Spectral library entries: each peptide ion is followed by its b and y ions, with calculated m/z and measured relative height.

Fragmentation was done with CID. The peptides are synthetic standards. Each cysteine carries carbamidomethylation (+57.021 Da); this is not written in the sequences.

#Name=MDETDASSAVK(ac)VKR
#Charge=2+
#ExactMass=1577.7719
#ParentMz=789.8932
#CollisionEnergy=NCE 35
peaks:
247.075 <5> = b2
303.214 <13> = y2
376.117 <9> = b3
402.282 <19> = y3
415.266 <3> = y7++
458.782 <5> = y8++
477.165 <7> = b4
494.301 <14> = y9++
551.814 <12> = y10++
572.388 <53> = y4
592.192 <20> = b5
602.338 <29> = y11++
663.229 <7> = b6
666.859 <100> = y12++
671.456 <39> = y5
702.837 <2> = b13++
724.373 <20> = y13++
742.493 <38> = y6
750.261 <13> = b7
829.525 <65> = y7
837.293 <2> = b8
908.330 <4> = b9
916.557 <99> = y8
987.595 <84> = y9
1007.399 <5> = b10
1102.621 <46> = y10
1177.504 <5> = b11
1203.669 <18> = y11
1276.573 <8> = b12
1332.712 <4> = y12
1404.667 <3> = b13
1447.739 <2> = y13

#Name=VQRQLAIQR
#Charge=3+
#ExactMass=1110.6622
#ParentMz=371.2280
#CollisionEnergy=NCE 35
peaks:
175.119 <3> = y1
208.634 <8> = y3++
228.134 <12> = b2
244.153 <5> = y4++
256.651 <8> = b4++
300.695 <4> = y5++
303.178 <32> = y2
313.193 <39> = b5++
348.711 <33> = b6++
364.724 <4> = y6++
384.235 <3> = b3
405.253 <6> = b7++
416.262 <100> = y3
442.775 <66> = y7++
469.283 <4> = b8++
487.299 <61> = y4
506.804 <58> = y8++
512.294 <10> = b4
600.383 <5> = y5
625.378 <5> = b5
696.415 <7> = b6

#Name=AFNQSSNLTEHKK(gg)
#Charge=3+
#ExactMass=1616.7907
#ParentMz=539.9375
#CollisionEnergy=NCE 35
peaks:
219.113 <6> = b2
333.156 <1> = b3
461.214 <6> = b4
492.267 <1> = y7++
579.299 <22> = y9++
635.278 <7> = b6
643.328 <10> = y10++
700.350 <100> = y11++
756.400 <2> = y5
773.884 <2> = y12++

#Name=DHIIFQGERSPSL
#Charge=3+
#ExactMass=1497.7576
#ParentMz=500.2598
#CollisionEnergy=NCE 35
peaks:
219.134 <1> = y2
253.093 <1> = b2
313.668 <3> = b5++
316.187 <5> = y3
344.685 <1> = y6++
366.177 <2> = b3
373.196 <7> = y7++
377.698 <32> = b6++
403.219 <4> = y4
406.208 <5> = b7++
437.225 <7> = y8++
470.730 <5> = b8++
479.261 <24> = b4
510.759 <4> = y9++
548.780 <7> = b9++
559.320 <5> = y5
592.296 <19> = b10++
623.843 <2> = y11++
626.330 <12> = b5
640.823 <5> = b11++
684.339 <100> = b12++
688.362 <4> = y6
745.384 <28> = y7
754.388 <5> = b6